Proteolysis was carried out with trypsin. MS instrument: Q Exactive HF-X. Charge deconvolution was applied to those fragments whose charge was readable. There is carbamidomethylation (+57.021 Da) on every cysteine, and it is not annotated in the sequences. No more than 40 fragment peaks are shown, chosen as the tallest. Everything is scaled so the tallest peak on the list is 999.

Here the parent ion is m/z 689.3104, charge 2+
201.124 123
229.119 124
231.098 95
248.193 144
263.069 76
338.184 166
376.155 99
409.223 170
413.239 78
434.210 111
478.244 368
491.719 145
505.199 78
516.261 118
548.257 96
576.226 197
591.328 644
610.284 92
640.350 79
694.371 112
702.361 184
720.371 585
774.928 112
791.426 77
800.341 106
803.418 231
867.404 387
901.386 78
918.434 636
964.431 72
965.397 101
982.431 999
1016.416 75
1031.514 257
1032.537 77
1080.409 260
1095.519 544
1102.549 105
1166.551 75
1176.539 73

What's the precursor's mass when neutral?
Multiplying (m/z − 1.00728) by 2 gives a neutral mass of 1376.606 Da.

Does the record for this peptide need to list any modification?
Yes: oxidation on M5 and phosphorylation on S8.

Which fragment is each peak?
338.18 y2 +YR, 409.22 y3 +A, 576.23 y4 +S[Phospho], 965.40 y7 +M[Oxidation]EI, 1080.41 y8 +D, 413.24 b4, 478.24 y4-H3PO4, 591.33 y5-H3PO4, 720.37 y6-H3PO4, 800.34 y6-H2O, 867.40 y7-H3PO4, 901.39 y7-CH4SO, 434.21 y7-H3PO4^2+, 982.43 y8-H3PO4, 1016.42 y8-CH4SO, 491.72 y8-H3PO4^2+, 1095.52 y9-H3PO4, 548.26 y9-H3PO4^2+, 1166.55 y10-H3PO4, 201.12 int. LD-CO, 229.12 int. LD, 263.07 int. DM[Oxidation], 376.16 int. LDM[Oxidation], 505.20 int. LDM[Oxidation]E

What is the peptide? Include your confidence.
LALDM[Oxidation]EIS[Phospho]AYR
Confidence: confident

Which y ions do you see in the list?
y2, y3, y4, y7 and y8.